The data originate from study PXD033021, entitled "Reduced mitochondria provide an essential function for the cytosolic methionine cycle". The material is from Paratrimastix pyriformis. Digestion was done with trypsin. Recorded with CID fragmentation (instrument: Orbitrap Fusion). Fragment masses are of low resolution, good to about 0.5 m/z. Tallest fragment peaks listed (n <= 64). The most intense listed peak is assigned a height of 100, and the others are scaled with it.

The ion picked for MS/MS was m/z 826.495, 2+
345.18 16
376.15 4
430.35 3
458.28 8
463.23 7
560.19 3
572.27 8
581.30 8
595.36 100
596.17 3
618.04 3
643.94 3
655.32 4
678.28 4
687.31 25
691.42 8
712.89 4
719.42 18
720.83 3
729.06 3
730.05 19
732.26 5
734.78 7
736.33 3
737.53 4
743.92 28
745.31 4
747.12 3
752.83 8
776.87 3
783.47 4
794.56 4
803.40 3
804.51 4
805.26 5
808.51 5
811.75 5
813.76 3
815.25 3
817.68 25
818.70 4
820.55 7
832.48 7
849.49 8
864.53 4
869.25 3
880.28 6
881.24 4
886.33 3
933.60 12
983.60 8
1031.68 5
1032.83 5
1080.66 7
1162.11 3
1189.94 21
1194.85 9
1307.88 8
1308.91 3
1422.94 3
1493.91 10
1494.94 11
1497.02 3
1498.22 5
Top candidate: (+229.16)-DINFLK(+229.16)PSLF, 70%; or (+229.16)-DLNFLK(+229.16)PSLF, 30%
The I/L forms fit the peaks equally well.
Neutral mass: 1650.975 Da
Annotation, assuming the first: b1 = 345.18, a2 = 430.35, b2 = 458.28, y4 = 463.23, b3 = 572.27, b6²⁺ = 595.36, b8²⁺ = 687.31, a4 = 691.42, b4 = 719.42, b9²⁺ = 743.92, y5-NH3 = 803.40, a5 = 804.51, parent-H2O²⁺ = 817.68, y5 = 820.55, b5 = 832.48, y6 = 933.60, y7 = 1080.66, b6 = 1189.94, y8 = 1194.85, y9 = 1307.88, y9 iso1 = 1308.91